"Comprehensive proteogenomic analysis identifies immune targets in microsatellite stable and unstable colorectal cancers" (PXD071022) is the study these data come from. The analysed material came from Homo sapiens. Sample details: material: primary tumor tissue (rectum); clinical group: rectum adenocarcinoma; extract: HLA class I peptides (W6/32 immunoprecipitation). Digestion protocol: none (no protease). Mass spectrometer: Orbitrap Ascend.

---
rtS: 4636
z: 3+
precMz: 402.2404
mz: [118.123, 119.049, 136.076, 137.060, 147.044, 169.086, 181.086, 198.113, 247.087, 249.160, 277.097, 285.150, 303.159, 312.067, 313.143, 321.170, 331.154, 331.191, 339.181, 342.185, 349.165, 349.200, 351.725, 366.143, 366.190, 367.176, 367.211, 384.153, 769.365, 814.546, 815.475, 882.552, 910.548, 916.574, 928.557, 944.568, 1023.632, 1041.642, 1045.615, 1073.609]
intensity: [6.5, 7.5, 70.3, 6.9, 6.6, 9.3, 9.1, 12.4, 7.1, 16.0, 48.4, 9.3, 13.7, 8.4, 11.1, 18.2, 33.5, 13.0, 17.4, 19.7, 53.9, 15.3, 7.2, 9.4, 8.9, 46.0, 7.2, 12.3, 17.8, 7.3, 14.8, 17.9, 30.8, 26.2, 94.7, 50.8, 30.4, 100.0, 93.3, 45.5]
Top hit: YLIRRIEEL
Assignment confidence: secure
Not ruled out: none
Modified residues: none
Molecular formula: C55H93N15O15
Theoretical neutral mass: 1203.6976 Da
Error: +1.5 ppm
Intensity explained: 56%
Backbone bonds with an ion: 6 of 8
Precursor neutral mass: 1203.699 Da
Peak identities: 1041.642 [y8]; 928.557 [y7]; 1045.615 [a8]; 136.076 [imm. Y]; 944.568 [b7]; 1073.609 [b8]; 910.548 [y7-18]; 1023.632 [y8-18]; 916.574 [a7]; 249.160 [a2]; 815.475 [y6]; 351.725 [b5^2]